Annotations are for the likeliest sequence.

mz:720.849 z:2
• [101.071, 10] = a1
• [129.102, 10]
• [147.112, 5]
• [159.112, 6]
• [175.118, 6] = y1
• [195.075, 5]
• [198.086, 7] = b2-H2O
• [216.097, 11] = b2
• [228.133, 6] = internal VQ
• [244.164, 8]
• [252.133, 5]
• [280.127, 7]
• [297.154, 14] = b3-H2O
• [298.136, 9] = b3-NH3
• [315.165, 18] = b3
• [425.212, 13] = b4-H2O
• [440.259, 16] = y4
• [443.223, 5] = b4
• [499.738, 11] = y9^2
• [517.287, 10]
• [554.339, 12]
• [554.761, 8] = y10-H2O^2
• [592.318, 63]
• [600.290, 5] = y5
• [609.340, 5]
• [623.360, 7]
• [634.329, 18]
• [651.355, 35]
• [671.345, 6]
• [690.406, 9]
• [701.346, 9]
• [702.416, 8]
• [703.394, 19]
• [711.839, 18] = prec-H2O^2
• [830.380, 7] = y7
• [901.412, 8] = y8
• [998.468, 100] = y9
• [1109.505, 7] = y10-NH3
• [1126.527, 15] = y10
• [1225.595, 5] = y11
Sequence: QSVQPAETC[+57.0215]PPAR (high)
Chemical formula: C59H97N19O21S | Calculated mass: 1439.6827 Da | Matched intensity: 55% | Residues whose order the peaks leave open: Q1-S2, E7-T8, P10-A12

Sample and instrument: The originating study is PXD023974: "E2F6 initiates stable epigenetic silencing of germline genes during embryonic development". Material from Mus musculus was analysed. The sample: strain: E14TG2a embryonic stem cells; material: nuclear extract; genotype: control (no tagged E2F6); treatment: anti-HA immunoprecipitation. Measured on Q Exactive Plus.